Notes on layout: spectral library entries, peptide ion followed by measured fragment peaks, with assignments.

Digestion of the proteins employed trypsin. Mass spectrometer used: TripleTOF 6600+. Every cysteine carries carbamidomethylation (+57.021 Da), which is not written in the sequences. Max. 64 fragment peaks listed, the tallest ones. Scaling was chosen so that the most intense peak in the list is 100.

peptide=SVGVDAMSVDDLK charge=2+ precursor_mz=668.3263
129.102 [16] [y1-H2O]
136.075 [7]
157.100 [5]
159.113 [51] [a2]
187.108 [36] [b2]
207.031 [2]
217.084 [3]
221.086 [4]
228.133 [3]
241.145 [2]
244.130 [27] [b3]
260.198 [7] [y2]
272.125 [8] [internal GVD]
281.051 [3]
286.147 [2]
315.204 [19] [a4]
327.207 [2]
341.019 [6]
341.143 [2]
341.223 [3]
342.015 [4]
343.017 [10]
343.198 [13] [b4]
355.067 [5]
357.067 [3]
371.188 [2]
375.223 [3] [y3]
429.086 [7]
431.089 [14]
440.213 [3] [b5-H2O]
458.224 [6] [b5]
475.212 [2]
490.251 [8] [y4]
511.260 [6] [b6-H2O]
529.259 [3] [b6]
589.322 [7] [y5]
643.313 [5]
676.350 [38] [y6]
733.357 [11]
751.871 [5]
757.903 [2]
807.394 [13] [y7]
808.393 [23]
810.330 [2]
811.870 [3]
812.354 [2]
834.942 [3]
853.463 [2]
878.430 [13] [y8]
879.436 [17]
880.424 [6]
993.457 [46] [y9]
994.459 [66]
996.497 [3]
1038.442 [3]
1077.451 [3]
1092.535 [3] [y10]
1093.522 [9]
1131.541 [3] [y11-H2O]
1149.543 [35] [y11]
1150.548 [100]
1150.561 [3]
1318.638 [7]
1569.803 [5]
Estimated confidence: very high, 99%

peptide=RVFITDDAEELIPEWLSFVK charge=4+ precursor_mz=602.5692
130.088 [17] [y1-NH3]
130.107 [8]
227.104 [17]
403.248 [25] [b3]
413.187 [17] [internal PEW]
444.868 [17]
488.894 [25]
494.766 [17] [y8-NH3^2+]
503.772 [11]
516.231 [17]
516.329 [42] [b4]
558.248 [25]
560.182 [17]
561.920 [17]
566.725 [17]
593.372 [17] [y5]
617.381 [17] [b5]
624.767 [17]
636.252 [8]
636.316 [8] [b11-H2O^2+]
645.273 [8]
645.319 [8] [b11^2+]
748.409 [17]
760.390 [17]
794.866 [8]
794.913 [8]
842.416 [8]
842.469 [8]
847.417 [17] [b7]
848.433 [24]
860.465 [16]
908.504 [17] [y7]
918.476 [50] [b8]
1005.536 [83]
1005.542 [100] [y8]
1006.469 [8]
1047.481 [11]
1047.538 [17]
1065.513 [17]
1133.534 [7]
1141.393 [7]
1146.600 [7]
1176.510 [17]
1176.571 [50] [b10]
1177.553 [34]
1236.475 [7]
1244.618 [7]
1252.659 [7]
1289.665 [34] [b11]
1291.659 [17]
1304.052 [7]
1361.744 [7]
1403.713 [8]
Estimated confidence: very high, 98%